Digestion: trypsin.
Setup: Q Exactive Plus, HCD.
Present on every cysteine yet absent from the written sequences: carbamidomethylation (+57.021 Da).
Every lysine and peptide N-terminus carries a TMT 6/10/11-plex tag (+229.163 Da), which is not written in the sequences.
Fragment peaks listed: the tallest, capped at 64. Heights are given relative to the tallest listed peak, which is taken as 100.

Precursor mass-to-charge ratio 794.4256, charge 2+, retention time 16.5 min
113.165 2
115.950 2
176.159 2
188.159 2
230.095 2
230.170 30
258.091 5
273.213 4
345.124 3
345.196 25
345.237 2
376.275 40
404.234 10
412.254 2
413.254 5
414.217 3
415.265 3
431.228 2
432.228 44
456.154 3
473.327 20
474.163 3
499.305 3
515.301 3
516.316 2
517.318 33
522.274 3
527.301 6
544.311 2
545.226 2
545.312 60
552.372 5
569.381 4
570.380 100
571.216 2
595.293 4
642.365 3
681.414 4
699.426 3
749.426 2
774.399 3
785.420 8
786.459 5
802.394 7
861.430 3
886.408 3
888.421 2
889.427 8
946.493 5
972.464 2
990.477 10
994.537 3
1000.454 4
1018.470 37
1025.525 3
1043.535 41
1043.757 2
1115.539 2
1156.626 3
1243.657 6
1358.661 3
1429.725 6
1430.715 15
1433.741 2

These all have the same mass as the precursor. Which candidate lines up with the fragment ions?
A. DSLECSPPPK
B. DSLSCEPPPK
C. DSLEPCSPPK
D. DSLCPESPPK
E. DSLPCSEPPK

E, that is, DSLPCSEPPK. For the b and y ions, the match counts are 12 for A, 12 for B, 12 for C, 14 for D and 17 for E.

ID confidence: confident
Peak labels: y1 +K 376.28, y2 +P 473.33, y3 +P 570.38, y4 +E 699.43, y5 +S 786.46, y6 +C 946.49, y7 +P 1043.54, y7++ 522.27, y8 +L 1156.63, y9 +S 1243.66, b1 +D 345.20, b2 +S 432.23, b3 +L 545.31, b4 +P 642.37, b5 +C 802.39, b6 +S 889.43, b7 +E 1018.47, y3-H2O 552.37, y4-H2O 681.41, y7-H2O 1025.53, b2-H2O 414.22, b3-H2O 527.30, b7-H2O 1000.45, a2 404.23, a3 517.32, a5 774.40, a6 861.43, a7 990.48, prec-H2O++ 785.42, internal PC-CO 230.10, internal PC 258.09, internal PCS 345.12, internal PCSE 474.16, internal PCSEP 571.22, tag ion 230.17